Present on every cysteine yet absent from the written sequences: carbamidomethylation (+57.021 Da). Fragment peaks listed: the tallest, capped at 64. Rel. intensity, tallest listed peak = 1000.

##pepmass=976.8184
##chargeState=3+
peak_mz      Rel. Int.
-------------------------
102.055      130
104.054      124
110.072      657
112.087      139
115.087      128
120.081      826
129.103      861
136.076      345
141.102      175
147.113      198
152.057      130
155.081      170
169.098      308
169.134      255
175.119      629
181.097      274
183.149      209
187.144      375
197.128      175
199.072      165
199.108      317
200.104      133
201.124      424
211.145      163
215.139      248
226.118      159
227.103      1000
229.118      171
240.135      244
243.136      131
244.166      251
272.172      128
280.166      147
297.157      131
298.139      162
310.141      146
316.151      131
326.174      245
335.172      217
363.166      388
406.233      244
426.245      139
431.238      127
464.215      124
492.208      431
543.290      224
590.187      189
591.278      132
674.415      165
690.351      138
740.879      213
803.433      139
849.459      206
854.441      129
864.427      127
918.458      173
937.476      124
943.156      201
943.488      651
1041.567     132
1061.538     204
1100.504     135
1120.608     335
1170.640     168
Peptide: [Gln->pyro-Glu]-QAT[Phospho]PEVTTVERPLPVSLEDLFHGTTK - 90%
Formula: C127H203N32O45P | Calculated monoisotopic mass: 2927.4318 Da | Error: +0.5 ppm | Share of listed intensity explained: 35% | Protein's organism: Neurospora crassa | Measured neutral mass: 2927.433 Da | Stretches of unproven order: Q1-E5, T7-E18, G23-T25
Identified fragments:
  147.113 y1
  406.233 y4
  543.290 y5
  690.351 y6
  803.433 y7
  918.458 y8
  1120.608 y20²⁺
  590.187 b5
  129.103 y1-H2O
  363.166 b4-H3PO4
  492.208 b5-H3PO4
  591.278 b6-H3PO4
  155.081 a2
  326.174 internal-PEV
  102.055 immonium E
  110.072 immonium H
  112.087 immonium R-NH3
  120.081 immonium F

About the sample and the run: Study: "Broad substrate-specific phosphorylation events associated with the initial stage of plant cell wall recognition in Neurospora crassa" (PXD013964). Sample source (organism): Neurospora crassa. Conditions of this sample: strain: FGSC 2489; genotype: wild type; medium: Vogel's salts, pre-grown on 2% sucrose; treatment: cellobiose; dose: 0.5%; time: 2 minute; extract: IMAC phosphopeptide enrichment. Proteins were proteolysed with trypsin. The data come from Q Exactive.